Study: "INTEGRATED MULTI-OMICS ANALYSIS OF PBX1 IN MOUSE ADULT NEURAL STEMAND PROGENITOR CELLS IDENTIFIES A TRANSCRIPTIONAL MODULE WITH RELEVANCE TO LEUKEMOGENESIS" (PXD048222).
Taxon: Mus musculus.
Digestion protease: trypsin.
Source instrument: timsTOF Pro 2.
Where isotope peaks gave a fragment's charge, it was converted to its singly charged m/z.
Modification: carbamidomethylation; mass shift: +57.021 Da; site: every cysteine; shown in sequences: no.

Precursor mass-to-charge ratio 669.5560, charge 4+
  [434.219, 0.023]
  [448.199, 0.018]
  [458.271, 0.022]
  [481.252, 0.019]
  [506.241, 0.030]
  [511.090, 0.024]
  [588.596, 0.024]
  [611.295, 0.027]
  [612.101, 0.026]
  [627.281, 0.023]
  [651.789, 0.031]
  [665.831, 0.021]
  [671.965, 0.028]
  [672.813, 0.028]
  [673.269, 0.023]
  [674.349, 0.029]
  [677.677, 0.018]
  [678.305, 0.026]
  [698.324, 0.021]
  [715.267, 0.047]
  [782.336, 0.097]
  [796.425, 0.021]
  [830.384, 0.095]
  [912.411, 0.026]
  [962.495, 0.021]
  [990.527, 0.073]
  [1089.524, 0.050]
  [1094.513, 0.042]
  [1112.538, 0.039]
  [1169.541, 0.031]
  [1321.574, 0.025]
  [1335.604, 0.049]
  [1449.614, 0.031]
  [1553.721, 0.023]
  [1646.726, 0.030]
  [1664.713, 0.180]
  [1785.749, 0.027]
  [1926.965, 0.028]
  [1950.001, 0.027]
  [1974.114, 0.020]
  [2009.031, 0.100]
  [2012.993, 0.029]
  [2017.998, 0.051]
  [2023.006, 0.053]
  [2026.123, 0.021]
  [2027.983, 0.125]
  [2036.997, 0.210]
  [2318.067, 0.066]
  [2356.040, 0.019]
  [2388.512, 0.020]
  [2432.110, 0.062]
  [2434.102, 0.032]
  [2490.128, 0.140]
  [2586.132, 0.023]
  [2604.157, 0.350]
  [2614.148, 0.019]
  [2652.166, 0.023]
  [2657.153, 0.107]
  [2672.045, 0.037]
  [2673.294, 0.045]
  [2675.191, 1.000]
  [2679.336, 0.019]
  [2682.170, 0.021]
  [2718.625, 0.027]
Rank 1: AN(deam)GNARPETVTNDDEEALDEETKR - 0.75; ANGN(deam)ARPETVTNDDEEALDEETKR - 0.10
These differ only in where the modification sits.
Source protein: RNA-binding protein 25 (Rbm25, B2RY56) | Position in protein: 178-201 | Organism: Mus musculus
Peaks accounted for (top candidate):
ion	m/z
precursor	2675.191
y23	2604.157
y14	1664.713
y13 2+	782.336
y22 3+	830.384
y20	2318.067
y21	2432.110
b11-H2O	1094.513
b11	1112.538
y12	1449.614
b10 2+	506.241
y14-H2O	1646.726
b17	1785.749
b9	912.411
y15 3+	588.596
y23-H2O	2586.132
y8 2+	481.252
b9-NH3 2+	448.199